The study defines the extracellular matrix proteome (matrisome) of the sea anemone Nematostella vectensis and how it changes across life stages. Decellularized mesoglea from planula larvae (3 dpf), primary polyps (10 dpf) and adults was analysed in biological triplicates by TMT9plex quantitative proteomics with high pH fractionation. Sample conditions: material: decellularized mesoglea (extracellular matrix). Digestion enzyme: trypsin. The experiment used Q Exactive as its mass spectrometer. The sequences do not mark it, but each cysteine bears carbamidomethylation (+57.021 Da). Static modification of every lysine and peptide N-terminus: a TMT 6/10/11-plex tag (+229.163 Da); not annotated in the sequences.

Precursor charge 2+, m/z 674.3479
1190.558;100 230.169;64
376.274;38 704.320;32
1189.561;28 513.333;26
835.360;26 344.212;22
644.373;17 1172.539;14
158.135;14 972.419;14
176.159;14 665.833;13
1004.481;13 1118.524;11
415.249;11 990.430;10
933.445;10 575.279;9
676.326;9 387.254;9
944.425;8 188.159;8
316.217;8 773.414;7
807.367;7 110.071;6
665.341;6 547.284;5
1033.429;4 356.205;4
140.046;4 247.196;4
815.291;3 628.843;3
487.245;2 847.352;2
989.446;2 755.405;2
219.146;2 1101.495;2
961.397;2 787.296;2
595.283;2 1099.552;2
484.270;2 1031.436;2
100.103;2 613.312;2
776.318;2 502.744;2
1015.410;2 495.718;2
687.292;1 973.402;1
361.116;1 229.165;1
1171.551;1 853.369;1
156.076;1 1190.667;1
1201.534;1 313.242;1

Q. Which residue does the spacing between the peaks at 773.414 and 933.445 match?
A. Delta = 160.031; match: cysteine (C) with carbamidomethylation (residue mass 160.031).

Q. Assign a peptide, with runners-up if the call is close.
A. {"NACEMHK": 0.99}

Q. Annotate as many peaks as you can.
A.
110.071,Imm-H
230.169,whole tag
316.217,a1
344.212,b1
361.116,int ACE
376.274,y1
387.254,a2
415.249,b2
502.744,y6++
513.333,y2
547.284,a3
575.279,b3
644.373,y3
665.341,p-H2O++
665.833,p-NH3++
676.326,a4
687.292,b4-NH3
704.320,b4
755.405,y4-H2O
773.414,y4
807.367,a5
835.360,b5
933.445,y5
944.425,a6
972.419,b6
1004.481,y6

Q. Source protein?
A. Kazal-like domain-containing protein (NEMVEDRAFT_v1g215469, A7SPL6), residues 75 to 81.

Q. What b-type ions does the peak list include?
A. b1, b2, b3, b4, b5 and b6.